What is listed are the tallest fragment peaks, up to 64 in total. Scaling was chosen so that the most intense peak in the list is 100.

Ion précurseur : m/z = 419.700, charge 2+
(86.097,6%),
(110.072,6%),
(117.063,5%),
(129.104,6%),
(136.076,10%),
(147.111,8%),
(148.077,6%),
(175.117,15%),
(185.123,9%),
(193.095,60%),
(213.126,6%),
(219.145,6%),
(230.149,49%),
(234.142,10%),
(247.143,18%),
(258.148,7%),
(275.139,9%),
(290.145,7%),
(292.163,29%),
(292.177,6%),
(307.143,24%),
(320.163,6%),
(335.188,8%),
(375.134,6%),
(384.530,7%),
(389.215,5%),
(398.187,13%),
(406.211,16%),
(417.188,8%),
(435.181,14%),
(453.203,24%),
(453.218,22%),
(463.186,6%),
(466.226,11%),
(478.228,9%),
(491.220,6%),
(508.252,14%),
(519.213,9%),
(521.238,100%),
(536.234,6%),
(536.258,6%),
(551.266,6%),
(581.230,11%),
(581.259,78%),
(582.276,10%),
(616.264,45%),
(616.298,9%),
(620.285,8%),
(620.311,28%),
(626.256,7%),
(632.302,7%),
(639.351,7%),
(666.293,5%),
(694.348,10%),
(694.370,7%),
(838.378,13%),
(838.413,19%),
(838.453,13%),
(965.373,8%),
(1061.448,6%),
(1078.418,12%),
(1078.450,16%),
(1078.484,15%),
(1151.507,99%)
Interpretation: [Carbamidomethyl]-SLDMTSK - moderate
Observed mass: 837.385 Da
Peaks accounted for: 86.097 immonium L/I, 117.063 a1, 147.111 y1, 230.149 a2, 234.142 y2, 258.148 b2, 335.188 y3, 466.226 y4, 581.259 y5, 694.348 y6

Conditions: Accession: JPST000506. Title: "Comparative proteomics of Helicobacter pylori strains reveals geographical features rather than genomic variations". Proteins were cut into peptides with trypsin.